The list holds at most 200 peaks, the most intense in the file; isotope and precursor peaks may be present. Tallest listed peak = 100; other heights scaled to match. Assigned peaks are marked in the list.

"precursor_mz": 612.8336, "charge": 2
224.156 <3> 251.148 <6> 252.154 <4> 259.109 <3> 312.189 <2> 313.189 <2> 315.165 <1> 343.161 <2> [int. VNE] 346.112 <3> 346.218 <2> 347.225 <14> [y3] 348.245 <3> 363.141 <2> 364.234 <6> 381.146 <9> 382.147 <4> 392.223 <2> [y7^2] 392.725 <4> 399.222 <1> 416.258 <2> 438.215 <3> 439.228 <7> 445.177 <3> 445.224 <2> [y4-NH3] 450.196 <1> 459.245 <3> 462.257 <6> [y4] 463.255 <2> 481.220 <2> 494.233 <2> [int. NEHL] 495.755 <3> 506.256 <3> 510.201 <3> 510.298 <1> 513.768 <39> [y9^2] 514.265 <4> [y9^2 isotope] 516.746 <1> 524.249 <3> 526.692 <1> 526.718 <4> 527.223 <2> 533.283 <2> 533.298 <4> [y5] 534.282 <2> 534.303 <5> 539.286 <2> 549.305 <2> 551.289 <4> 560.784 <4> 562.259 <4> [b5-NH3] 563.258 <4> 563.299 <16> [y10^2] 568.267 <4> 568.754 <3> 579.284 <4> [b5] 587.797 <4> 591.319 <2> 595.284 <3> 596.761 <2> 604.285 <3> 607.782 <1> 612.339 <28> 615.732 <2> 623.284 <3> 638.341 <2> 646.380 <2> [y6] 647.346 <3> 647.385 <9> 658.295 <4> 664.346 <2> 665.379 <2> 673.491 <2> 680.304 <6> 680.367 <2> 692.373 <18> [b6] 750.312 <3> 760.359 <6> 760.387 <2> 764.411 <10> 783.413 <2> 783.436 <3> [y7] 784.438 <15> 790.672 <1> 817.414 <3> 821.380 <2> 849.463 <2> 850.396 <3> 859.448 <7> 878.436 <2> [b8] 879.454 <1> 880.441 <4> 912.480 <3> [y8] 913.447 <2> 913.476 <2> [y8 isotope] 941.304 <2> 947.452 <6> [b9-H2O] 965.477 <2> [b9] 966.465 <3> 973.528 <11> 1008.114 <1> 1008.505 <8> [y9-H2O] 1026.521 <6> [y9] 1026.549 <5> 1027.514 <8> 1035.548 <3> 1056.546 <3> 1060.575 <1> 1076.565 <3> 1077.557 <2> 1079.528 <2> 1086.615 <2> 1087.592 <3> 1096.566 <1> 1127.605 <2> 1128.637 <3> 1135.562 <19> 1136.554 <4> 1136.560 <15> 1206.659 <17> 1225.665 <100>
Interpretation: VVNEHLAN[Deamidated]SLK
Certainty: 0.99
Runners-up: none in contention
Elemental formula: C53H89N15O18
Mass error: +1.3 ppm
Explained intensity: 24%
Order not fixed by the main ion series: L10-K11

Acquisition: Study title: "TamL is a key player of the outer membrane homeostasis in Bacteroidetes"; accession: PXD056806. The sample was obtained from Flavobacterium johnsoniae. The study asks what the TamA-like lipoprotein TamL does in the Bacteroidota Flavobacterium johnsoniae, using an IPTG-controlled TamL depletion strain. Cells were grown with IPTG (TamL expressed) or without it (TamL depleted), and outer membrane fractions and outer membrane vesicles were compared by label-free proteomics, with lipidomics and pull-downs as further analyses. enzyme=trypsin. Source instrument: timsTOF Pro.